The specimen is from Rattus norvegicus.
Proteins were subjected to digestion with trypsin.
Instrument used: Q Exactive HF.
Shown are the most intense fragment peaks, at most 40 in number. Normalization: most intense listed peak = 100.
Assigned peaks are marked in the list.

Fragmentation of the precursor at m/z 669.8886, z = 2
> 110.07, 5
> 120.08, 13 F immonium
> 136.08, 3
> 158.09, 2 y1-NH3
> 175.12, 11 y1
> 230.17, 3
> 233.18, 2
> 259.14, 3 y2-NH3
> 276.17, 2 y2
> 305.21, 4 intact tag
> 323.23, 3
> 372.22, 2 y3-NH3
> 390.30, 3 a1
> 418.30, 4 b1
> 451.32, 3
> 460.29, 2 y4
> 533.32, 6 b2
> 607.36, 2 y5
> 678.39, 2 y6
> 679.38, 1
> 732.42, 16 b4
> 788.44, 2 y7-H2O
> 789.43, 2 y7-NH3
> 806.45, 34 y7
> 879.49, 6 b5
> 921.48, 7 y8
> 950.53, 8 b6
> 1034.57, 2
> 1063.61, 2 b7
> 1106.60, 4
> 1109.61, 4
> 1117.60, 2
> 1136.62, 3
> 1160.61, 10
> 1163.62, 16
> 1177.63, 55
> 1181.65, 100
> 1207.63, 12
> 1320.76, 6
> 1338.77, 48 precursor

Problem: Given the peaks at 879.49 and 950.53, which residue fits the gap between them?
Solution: The difference is 71.04, which corresponds to alanine (A), residue mass 71.04.

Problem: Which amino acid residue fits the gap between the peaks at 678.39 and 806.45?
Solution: The interval measures 128.06 and matches glutamine (Q), residue mass 128.06.

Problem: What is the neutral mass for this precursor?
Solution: 1337.763 Da, found by subtracting 1.00728 from the m/z and multiplying the difference by 2.

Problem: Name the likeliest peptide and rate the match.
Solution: {"(tmtpro)-IDQAFALTR": 0.99}

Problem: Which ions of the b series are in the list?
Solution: b1, b2, b4, b5, b6 and b7.

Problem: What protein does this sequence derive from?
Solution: Cysteine sulfinic acid decarboxylase (Csad, Q64611), residues 381 to 389.